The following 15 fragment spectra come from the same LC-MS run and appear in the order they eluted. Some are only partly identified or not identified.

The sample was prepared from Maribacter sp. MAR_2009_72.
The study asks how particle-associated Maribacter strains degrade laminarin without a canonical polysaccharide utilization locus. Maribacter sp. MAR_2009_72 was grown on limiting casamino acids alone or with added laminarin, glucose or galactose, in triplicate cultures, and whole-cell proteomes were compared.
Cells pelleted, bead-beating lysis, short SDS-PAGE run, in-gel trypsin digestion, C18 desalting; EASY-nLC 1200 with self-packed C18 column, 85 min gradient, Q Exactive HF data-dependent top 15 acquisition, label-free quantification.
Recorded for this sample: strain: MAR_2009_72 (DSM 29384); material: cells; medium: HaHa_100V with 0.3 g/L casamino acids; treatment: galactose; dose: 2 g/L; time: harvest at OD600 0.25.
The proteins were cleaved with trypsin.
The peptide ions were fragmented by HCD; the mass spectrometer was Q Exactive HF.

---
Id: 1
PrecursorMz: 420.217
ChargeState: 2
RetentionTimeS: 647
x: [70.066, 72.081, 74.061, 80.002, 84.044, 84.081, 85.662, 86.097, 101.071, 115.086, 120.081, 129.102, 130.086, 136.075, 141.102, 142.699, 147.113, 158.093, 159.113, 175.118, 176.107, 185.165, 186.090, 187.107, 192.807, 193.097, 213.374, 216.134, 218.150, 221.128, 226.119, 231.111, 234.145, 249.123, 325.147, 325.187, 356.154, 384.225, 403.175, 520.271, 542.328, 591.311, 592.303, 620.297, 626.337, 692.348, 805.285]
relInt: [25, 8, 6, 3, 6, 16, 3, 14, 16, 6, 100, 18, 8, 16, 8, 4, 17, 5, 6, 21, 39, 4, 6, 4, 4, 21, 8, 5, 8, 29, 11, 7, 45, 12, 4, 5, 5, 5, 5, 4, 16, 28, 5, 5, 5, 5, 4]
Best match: FTANSTAK
Reliability: very likely
Modifications: none
Ions assigned:
mz,ion
120.081,immonium F
221.128,a2
591.311,y6
129.102,y1-H2O
147.113,y1
84.081,immonium K-NH3
249.123,b2
218.150,y2
130.086,y1-NH3
231.111,b2-H2O
74.061,immonium T
692.348,y7
520.271,y5

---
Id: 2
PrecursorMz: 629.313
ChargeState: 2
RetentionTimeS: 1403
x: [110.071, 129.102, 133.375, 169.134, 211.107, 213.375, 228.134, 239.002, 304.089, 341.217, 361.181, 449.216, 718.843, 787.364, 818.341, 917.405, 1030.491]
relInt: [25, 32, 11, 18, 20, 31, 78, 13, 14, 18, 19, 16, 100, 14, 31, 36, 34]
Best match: VQIVNNDNGER
Reliability: very likely
Modifications: none
Ions assigned:
mz,ion
228.134,b2
917.405,y8
1030.491,y9
818.341,y7
211.107,b2-NH3
361.181,y3
341.217,b3

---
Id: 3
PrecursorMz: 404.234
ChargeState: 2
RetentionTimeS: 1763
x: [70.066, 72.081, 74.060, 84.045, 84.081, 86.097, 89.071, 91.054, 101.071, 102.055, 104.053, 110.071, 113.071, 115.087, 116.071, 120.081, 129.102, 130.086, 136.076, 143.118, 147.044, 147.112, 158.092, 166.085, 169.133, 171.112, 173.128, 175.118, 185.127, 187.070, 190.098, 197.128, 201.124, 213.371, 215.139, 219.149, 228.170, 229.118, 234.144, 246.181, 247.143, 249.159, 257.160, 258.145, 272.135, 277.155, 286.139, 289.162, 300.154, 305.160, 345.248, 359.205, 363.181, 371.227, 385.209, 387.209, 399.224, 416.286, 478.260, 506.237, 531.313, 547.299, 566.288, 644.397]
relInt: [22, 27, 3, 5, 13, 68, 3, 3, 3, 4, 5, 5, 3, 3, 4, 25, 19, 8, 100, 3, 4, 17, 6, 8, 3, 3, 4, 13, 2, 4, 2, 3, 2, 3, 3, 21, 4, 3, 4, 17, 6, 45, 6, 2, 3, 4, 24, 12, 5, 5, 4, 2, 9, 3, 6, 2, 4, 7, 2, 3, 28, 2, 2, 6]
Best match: YIDAVVK
Reliability: very likely
Modifications: none
Ions assigned:
mz,ion
136.076,immonium Y
86.097,immonium L/I
249.159,a2
531.313,y5
72.081,immonium V
286.139,internal DAV
129.102,y1-H2O
246.181,y2
147.112,y1
84.081,immonium K-NH3
130.086,y1-NH3
416.286,y4
644.397,y6
385.209,internal DAVV
300.154,internal IDA
345.248,y3
277.155,b2
187.070,internal DA
399.224,internal IDAV
228.170,y2-H2O
143.118,internal AV-CO
229.118,internal ID
171.112,internal AV
201.124,internal ID-CO

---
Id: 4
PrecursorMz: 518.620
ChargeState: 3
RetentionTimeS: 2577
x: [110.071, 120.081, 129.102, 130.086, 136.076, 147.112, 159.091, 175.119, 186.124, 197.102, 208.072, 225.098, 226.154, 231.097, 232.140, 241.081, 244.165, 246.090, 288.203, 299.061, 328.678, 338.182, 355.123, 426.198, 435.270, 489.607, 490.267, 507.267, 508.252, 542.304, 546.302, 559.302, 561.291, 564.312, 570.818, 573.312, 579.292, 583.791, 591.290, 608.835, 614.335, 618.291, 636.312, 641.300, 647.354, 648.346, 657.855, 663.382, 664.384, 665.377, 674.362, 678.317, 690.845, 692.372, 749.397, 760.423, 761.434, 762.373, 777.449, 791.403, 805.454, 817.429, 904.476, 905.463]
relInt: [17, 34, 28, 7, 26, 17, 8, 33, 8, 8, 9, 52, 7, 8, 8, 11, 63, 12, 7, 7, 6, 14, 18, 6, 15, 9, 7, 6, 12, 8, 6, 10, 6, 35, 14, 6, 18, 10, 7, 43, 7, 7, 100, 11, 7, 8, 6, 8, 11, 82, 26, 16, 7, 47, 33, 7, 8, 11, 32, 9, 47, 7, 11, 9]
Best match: RFVTSTIIGATTMR
Reliability: very likely
Modifications: none
Ions assigned:
mz,ion
636.312,y6
692.372,b6
805.454,b7
120.081,immonium F
749.397,y7
175.119,y1
674.362,b6-H2O
579.292,y5
508.252,y4
573.312,b5-H2O

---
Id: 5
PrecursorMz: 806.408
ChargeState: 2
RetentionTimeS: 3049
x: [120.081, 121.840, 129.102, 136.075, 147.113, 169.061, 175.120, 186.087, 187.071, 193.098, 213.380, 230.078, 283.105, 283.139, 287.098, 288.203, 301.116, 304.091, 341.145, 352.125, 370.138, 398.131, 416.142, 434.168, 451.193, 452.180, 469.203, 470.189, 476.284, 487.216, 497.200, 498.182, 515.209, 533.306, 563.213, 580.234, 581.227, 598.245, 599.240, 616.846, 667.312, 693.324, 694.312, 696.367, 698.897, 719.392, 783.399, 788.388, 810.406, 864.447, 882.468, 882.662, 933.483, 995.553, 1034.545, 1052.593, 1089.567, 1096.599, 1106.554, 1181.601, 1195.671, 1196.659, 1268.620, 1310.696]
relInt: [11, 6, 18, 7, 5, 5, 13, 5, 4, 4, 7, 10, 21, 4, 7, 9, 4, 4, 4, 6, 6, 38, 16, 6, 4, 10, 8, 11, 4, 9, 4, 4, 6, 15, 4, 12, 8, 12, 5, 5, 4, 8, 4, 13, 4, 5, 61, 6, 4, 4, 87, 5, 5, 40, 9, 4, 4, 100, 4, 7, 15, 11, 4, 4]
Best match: EGNDVTIVSYGSTLR at M+1
Reliability: very likely
Modifications: none
Ions assigned:
mz,ion
1096.599,y10
882.468,y8
783.399,y7
995.553,y9
398.131,b4-H2O
283.105,b3-H2O
416.142,b4
1195.671,y11
533.306,y5
696.367,y6
175.120,y1
598.245,b6-H2O
230.078,internal ND
288.203,y2
487.216,a5
287.098,internal GND
136.075,immonium Y
515.209,b5
169.061,b2-H2O
1310.696,y12
187.071,b2
497.200,b5-H2O
498.182,b5-NH3
476.284,y4
810.406,b8-H2O
301.116,b3

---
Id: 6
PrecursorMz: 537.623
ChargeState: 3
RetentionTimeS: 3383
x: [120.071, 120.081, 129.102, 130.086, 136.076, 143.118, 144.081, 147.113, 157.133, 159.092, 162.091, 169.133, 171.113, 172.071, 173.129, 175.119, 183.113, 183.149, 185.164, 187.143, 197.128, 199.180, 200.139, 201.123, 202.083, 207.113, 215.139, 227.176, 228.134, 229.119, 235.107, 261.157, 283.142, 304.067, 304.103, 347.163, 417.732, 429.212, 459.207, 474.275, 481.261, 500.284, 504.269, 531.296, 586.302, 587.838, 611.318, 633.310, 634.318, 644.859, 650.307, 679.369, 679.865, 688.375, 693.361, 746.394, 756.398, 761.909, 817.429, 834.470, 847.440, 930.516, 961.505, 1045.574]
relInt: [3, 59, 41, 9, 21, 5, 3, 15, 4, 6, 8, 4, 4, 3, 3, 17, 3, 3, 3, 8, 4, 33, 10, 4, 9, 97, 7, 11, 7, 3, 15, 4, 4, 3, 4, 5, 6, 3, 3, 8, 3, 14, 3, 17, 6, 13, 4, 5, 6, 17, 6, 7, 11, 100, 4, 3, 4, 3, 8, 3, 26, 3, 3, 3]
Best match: not identified

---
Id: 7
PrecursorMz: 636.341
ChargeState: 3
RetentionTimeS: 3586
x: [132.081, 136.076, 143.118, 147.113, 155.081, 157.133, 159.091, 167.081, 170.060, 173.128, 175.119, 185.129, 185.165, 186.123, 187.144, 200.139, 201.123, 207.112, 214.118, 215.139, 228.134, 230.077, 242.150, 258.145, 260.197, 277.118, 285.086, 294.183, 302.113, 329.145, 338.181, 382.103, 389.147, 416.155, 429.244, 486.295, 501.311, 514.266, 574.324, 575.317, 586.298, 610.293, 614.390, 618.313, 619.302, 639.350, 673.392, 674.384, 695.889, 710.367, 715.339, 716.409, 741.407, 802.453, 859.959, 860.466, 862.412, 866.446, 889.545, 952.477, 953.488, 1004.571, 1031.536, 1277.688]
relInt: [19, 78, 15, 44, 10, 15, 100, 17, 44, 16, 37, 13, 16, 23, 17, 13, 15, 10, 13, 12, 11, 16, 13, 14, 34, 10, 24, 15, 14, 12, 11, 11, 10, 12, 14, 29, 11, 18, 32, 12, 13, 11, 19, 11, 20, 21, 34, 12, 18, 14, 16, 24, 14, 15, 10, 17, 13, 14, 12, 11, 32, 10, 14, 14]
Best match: unknown
Some peaks fit a peptide that may have been co-isolated: WDNVLSWDFKKPEIK [z=3] - y1 147.113, y2 260.197, b2 302.113, b3 416.155, y4 486.295, y5 614.390, b6 715.339, y7 889.545, y8 1004.571, y10 1277.688

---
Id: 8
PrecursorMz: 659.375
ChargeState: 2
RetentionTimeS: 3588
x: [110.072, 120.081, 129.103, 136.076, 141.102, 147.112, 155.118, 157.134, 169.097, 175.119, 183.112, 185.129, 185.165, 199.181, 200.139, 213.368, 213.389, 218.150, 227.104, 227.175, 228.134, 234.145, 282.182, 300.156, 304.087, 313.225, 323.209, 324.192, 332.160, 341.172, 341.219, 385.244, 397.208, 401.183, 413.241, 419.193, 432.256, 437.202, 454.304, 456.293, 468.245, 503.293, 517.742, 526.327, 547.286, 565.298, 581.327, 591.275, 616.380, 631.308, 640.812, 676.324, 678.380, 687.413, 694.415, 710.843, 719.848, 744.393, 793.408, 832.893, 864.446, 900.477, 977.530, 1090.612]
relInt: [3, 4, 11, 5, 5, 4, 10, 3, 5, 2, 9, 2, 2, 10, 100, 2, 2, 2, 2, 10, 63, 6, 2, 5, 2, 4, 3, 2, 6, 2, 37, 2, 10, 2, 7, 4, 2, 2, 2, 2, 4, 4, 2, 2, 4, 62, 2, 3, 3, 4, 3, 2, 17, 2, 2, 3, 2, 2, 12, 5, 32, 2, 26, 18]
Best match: NILLADIPAYSK
Reliability: near certain
Modifications: none
Ions assigned:
mz,ion
200.139,a2
228.134,b2
565.298,y5
341.219,b3
864.446,y8
977.530,y9
1090.612,y10
678.380,y6
793.408,y7
129.103,y1-H2O
199.181,internal IL-CO
397.208,y3
227.175,internal IL
413.241,internal LLAD
332.160,internal PAY
234.145,y2
141.102,internal PA-CO
169.097,internal PA
300.156,internal LAD
136.076,immonium Y
313.225,a3
547.286,y5-H2O
419.193,internal PAYS
147.112,y1
468.245,y4
323.209,b3-H2O
157.134,internal LA-CO
324.192,b3-NH3
282.182,internal IPA
454.304,b4
185.129,internal LA
Probably mixed in: RADGNPNTHAFVASPEITAAIAISGR [z=4] - y1 175.119, y4 432.256, y5 503.293, y6 616.380, y7 687.413

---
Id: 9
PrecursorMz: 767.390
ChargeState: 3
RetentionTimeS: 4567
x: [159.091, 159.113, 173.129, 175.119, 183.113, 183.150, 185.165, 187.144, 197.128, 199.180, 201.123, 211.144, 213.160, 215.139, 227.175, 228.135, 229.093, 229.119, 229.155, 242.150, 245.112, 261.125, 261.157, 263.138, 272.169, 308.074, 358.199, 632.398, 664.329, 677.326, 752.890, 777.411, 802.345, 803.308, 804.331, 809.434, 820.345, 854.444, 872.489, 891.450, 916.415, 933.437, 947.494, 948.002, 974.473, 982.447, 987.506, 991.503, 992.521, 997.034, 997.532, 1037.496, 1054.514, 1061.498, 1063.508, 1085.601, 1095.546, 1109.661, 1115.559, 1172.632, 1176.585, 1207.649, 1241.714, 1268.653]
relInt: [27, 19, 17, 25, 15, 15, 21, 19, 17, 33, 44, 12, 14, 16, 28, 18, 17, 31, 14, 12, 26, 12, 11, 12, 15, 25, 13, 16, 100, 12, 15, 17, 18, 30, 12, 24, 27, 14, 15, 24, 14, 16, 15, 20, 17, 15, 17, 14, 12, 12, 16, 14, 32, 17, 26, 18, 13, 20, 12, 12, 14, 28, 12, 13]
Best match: QLDYDNAIVTLYNIPYEQK
Reliability: very likely
Modifications: none
Ions assigned:
mz,ion
664.329,y5
1054.514,y8
803.308,b7-NH3
820.345,b7
891.450,y7
802.345,b7-H2O
777.411,y6
933.437,b8
1037.496,y8-NH3
916.415,b8-NH3
1268.653,y10
242.150,b2
1115.559,b10-H2O

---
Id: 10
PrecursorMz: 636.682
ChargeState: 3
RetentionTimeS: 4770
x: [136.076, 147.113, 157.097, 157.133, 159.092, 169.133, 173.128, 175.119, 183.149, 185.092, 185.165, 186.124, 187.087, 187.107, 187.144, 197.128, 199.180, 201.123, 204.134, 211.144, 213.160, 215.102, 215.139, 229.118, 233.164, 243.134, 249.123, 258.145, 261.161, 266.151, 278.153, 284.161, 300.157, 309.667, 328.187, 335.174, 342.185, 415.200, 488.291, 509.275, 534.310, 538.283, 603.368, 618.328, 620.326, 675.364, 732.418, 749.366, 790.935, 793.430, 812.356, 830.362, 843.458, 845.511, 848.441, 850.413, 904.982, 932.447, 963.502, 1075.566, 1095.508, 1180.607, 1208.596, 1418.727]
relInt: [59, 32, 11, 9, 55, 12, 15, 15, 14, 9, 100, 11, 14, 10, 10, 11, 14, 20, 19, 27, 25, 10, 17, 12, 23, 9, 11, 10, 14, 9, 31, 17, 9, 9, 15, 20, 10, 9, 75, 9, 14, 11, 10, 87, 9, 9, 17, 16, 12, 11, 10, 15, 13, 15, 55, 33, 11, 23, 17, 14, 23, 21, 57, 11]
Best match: VIDVIREFGDYIPLMK
Reliability: toss-up
Lower-ranked matches: VIDVIREYGDFIPLMK (toss-up)
The evidence is split between these peptides.
Ions assigned (top candidate):
mz,ion
185.165,a2
488.291,y4
136.076,immonium Y
848.441,y14 2+
147.113,y1
278.153,y2
213.160,b2
328.187,b3
790.935,y13 2+
904.982,y15 2+
342.185,internal PLM

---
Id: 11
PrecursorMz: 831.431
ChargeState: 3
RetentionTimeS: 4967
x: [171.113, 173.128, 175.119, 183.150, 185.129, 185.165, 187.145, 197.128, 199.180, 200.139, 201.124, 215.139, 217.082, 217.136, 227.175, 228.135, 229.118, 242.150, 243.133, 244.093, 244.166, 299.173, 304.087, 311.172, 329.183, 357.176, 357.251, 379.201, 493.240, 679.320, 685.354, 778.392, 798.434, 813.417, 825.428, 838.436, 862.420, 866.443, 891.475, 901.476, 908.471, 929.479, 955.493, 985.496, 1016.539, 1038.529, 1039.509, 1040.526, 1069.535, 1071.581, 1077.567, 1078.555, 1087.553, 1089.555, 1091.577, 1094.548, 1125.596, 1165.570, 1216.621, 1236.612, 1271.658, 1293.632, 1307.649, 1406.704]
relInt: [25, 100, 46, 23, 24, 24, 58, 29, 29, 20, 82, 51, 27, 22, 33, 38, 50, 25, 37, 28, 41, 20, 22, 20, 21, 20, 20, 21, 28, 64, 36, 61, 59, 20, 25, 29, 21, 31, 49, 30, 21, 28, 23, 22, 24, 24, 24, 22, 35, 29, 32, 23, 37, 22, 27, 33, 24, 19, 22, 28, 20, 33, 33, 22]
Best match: KAQAGDLLMGTIDTWLVWNMTK
Reliability: very likely
Modifications: none
Ions assigned:
mz,ion
679.320,y5
778.392,y6
891.475,y7
1069.535,b11-NH3
1293.632,y10
1077.567,y8
244.093,internal AGD
493.240,y4
825.428,precursor-H2O 3+
1038.529,y18-H2O 2+
1406.704,y11
985.496,b10
379.201,y3
200.139,b2
357.176,internal AGDL
311.172,b3-NH3

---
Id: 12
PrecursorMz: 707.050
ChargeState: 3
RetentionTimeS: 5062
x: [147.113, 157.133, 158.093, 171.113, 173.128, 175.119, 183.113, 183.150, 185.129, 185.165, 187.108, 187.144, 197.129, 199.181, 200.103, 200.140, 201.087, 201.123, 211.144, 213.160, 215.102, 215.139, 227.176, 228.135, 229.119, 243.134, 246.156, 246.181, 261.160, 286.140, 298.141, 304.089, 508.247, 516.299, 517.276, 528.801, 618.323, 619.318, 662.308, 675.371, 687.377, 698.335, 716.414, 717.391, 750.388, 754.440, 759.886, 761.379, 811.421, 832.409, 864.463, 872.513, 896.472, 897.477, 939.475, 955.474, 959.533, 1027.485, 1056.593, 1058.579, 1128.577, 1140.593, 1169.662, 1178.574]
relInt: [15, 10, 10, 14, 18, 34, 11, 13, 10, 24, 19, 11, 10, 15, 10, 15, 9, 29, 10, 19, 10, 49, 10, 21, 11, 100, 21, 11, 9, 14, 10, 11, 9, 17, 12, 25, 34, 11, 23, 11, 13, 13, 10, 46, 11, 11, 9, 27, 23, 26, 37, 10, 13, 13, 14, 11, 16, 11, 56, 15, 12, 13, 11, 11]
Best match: no confident match

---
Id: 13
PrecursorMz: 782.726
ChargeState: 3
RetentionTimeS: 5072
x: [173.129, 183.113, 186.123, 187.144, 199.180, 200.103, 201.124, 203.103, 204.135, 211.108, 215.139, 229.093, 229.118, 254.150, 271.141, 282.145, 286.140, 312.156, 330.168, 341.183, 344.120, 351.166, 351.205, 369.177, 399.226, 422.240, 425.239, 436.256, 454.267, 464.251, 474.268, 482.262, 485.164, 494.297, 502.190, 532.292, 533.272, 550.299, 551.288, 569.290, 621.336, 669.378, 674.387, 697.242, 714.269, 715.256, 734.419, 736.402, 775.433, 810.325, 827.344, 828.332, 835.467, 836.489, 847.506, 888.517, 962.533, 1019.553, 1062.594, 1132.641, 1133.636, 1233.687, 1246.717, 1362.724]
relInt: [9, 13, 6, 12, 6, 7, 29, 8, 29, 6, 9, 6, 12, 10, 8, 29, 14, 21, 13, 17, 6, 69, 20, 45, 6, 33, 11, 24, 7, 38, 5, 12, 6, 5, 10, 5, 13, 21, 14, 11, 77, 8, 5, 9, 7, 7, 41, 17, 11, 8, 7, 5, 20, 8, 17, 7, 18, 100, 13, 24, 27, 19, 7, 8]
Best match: unassigned

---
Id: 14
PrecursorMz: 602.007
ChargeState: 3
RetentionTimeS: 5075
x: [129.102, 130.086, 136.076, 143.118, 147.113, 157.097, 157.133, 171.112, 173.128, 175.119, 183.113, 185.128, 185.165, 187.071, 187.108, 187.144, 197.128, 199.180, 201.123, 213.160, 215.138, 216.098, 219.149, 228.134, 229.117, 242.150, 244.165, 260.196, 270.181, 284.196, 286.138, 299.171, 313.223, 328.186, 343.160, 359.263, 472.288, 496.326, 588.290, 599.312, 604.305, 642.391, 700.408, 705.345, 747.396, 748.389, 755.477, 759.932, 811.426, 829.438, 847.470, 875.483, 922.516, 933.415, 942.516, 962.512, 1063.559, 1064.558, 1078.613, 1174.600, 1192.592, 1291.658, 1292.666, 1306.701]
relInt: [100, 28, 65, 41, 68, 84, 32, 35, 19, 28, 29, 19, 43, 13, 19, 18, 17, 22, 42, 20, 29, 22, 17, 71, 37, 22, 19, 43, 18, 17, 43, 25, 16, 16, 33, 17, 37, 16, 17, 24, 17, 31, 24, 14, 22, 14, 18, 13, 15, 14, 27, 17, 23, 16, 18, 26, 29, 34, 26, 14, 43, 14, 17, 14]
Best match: no confident match

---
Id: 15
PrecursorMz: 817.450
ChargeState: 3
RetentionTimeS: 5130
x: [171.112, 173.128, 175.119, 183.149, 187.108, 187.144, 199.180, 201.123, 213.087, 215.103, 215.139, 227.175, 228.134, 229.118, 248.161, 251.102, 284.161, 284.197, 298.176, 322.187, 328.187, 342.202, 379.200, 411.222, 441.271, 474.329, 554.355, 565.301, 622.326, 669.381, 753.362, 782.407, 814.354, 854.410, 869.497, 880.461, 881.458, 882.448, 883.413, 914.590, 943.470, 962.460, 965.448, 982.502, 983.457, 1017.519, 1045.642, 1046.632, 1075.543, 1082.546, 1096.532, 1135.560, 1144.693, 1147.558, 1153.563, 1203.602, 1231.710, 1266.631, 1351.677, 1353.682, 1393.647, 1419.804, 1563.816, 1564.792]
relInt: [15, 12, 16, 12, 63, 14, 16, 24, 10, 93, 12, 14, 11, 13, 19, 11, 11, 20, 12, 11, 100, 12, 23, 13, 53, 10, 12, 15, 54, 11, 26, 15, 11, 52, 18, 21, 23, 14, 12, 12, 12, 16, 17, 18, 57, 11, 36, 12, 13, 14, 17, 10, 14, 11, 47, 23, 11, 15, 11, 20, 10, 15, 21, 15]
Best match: unidentified